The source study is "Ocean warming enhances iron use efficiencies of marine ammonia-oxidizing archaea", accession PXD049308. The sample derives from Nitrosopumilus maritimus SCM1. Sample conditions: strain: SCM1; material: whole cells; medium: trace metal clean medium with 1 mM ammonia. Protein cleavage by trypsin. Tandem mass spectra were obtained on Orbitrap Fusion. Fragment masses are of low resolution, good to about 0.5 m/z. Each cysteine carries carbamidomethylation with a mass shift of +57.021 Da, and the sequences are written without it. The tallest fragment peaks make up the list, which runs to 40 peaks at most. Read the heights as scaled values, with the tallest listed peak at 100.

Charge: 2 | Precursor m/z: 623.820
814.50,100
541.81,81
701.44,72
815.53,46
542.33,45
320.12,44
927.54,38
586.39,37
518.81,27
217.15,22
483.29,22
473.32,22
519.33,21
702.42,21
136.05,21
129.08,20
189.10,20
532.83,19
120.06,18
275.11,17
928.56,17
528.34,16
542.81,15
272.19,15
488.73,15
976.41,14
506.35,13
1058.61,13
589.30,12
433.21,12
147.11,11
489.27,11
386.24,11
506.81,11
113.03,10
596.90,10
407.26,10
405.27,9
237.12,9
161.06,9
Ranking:
* GMMILDLSNPR [almost certain]
Modified residues: none
Chemical formula: C52H91N15O16S2
Theoretical neutral mass: 1245.6210 Da
Cleavages seen: 8 of 10
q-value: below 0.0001
From protein: Glutamyl-tRNA reductase (hemA, A9A1Z3)
Position in protein: 269-279
Species: Nitrosopumilus maritimus
Residues whose order the peaks leave open: G1-M2, P10-R11
Fragment assignments: a2 161.06, b2 189.10, y2 272.19, b3 320.12, y3 386.24, a4 405.27, b4 433.21, y4 473.32, b5-H2O 528.34, y5 586.39, y6 701.44, y6 iso1 702.42, y7 814.50, y7 iso1 815.53, y8 927.54, y8 iso1 928.56, y9 1058.61